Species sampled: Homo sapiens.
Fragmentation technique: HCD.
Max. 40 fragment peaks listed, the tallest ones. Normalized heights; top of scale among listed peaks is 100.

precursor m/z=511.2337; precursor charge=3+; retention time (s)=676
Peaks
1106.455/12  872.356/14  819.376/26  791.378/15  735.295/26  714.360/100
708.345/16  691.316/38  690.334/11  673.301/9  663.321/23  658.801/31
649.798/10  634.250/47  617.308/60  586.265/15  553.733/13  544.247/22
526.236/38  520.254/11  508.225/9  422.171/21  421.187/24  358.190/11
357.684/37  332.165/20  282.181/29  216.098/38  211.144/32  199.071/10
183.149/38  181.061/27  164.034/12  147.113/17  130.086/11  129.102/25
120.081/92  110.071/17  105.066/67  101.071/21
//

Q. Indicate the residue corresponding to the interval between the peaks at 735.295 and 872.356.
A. The two peaks differ by 137.061; this matches histidine (H), residue mass 137.059.

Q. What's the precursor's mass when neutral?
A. Neutral mass = 3 × (m/z − 1.00728) = 1530.679 Da.

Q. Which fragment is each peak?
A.
- y1, 147.113
- y3, 422.171
- y5, 634.250
- y6, 735.295
- y7, 872.356
- y9, 1106.455
- y9^2, 553.733
- y11^2, 658.801
- b2, 216.098
- y1-H2O, 129.102
- y1-NH3, 130.086
- y11-H2O^2, 649.798
- b2-NH3, 199.071
- int(PLA), 282.181
- imm(Q), 101.071
- imm(H), 110.071

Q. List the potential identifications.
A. SQPLAYHTPDC(+57.02)N(+0.98)K, 0.99

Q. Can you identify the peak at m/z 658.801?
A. Ion: y11^2. m/z: 658.801. Corresponds to the last 11 residues (PLAYHTPDCNK), charge 2+.

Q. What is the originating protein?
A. Betaine--homocysteine S-methyltransferase 1 (BHMT, Q93088), residues 246 to 258.